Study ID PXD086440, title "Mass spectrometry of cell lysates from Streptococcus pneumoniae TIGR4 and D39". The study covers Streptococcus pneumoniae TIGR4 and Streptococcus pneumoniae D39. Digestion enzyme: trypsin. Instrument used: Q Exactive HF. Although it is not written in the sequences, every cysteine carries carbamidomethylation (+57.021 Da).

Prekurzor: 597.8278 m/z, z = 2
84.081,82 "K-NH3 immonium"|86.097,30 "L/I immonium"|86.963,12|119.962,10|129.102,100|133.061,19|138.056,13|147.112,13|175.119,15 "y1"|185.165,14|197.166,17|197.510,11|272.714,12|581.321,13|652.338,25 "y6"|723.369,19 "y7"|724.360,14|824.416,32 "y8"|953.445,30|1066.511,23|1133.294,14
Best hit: KLETAATFASR - high
Modified residues: none
Molecular formula: C52H87N15O17
Mass error: +0.5 ppm
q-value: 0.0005
Taxon: Streptococcus pneumoniae
Observed mass: 1193.641 Da
Order not fixed by the main ion series: K1-E3, A6-S10